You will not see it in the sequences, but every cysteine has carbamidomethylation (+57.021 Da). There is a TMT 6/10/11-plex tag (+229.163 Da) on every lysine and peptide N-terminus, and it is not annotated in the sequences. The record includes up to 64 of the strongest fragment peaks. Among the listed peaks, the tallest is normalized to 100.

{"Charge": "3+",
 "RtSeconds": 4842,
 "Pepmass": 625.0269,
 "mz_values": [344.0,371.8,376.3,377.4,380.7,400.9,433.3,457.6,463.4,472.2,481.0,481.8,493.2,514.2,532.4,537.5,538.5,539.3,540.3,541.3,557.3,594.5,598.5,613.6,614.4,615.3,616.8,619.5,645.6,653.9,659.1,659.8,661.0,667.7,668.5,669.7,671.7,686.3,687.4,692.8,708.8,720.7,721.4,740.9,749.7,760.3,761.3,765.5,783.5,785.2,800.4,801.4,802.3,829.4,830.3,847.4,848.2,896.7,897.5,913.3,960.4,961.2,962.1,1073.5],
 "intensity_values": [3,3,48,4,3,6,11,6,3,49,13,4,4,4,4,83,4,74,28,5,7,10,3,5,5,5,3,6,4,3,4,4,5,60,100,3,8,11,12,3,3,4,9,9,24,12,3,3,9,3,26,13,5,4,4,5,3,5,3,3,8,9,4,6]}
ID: IGCTVSLLNFYK
Confidence: near certain
Mods: only the fixed ones
Backbone bonds with an ion: 7 of 11
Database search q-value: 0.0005
Protein match: Dedicator of cytokinesis protein 4 (DOCK4, Q8N1I0)
Species: Homo sapiens
Precursor neutral mass: 1872.059 Da
Peak assignments: 376.3 y1, 377.4 y1 M+1, 481.0 b7^2, 537.5 b8^2, 539.3 y2, 540.3 y2 M+1, 557.3 y7^2, 594.5 b9^2, 667.7 b10^2, 686.3 y3, 749.7 b11^2, 760.3 b5, 761.3 b5 M+1, 783.5 y4-NH3, 800.4 y4, 801.4 y4 M+1, 829.4 b6-H2O, 847.4 b6, 960.4 b7, 1073.5 b8

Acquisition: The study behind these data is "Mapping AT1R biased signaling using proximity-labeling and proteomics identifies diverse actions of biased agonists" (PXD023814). The material is from Homo sapiens. Conditions of this sample: material: cells (streptavidin-enriched proximity-labeled proteins); genotype: doxycycline-inducible AT1R-APEX overexpression; extract: biotin-streptavidin enrichment; method: TMT multiplexed labeling, Orbitrap. Enzyme used for proteolysis: trypsin. Fragmentation was carried out by CID. Fragment tolerance: 0.5 m/z.